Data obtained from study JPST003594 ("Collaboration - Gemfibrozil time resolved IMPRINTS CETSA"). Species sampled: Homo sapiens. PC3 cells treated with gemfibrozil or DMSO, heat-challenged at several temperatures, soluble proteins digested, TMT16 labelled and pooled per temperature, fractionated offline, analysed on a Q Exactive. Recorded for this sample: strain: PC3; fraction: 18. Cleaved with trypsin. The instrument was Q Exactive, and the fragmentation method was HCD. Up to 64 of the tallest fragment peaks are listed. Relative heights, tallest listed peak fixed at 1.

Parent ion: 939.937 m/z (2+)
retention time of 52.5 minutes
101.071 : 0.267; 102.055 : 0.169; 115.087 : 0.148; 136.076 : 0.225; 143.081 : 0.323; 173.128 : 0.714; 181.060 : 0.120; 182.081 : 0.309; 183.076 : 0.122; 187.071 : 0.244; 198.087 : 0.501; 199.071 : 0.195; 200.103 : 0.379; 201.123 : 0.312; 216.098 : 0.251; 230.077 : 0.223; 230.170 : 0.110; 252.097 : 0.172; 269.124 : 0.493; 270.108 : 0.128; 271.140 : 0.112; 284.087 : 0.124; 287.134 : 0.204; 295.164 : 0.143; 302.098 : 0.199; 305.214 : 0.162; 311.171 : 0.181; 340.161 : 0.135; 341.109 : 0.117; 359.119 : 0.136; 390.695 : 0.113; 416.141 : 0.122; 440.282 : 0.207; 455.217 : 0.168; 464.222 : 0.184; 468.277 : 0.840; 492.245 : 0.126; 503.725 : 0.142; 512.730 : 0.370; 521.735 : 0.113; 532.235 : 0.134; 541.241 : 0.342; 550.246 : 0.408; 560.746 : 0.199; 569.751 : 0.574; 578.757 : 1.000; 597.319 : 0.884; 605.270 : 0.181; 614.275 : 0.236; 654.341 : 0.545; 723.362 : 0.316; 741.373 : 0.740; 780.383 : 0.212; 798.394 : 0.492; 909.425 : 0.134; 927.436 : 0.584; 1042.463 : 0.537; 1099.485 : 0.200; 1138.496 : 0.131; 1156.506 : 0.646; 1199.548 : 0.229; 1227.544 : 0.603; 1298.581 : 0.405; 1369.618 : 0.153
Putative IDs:
1. [+304.2071]-YEGSGEDGGAAAQSLY	99%
Monoisotopic mass: 1877.8604 Da
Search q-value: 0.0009
Protein match: Fructose-bisphosphate aldolase C (ALDOC, P09972)
Species: Homo sapiens
Neutral mass: 1877.859 Da
Residues whose order the peaks leave open: Q13-S14
Explained peaks:
182.08  y1
295.16  y2
723.36  y7
780.38  y8
1138.50  y12
468.28  b1
597.32  b2
654.34  b3
741.37  b4
798.39  b5
927.44  b6
1042.46  b7
1099.49  b8
1156.51  b9
1227.54  b10
1298.58  b11
1369.62  b12
492.25  y4-H2O
909.43  b6-H2O
440.28  a1
1199.55  a10
115.09  int AA-CO
143.08  int AA
173.13  int SL-CO
187.07  int EG
198.09  int QS-H2O
200.10  int AQ
201.12  int SL
216.10  int QS
230.08  int DGG
269.12  int AQS-H2O
271.14  int AAQ
284.09  int GED-H2O
287.13  int AQS
302.10  int GED
359.12  int GEDG
101.07  imm Q
102.06  imm E
136.08  imm Y
305.21  cleaved tag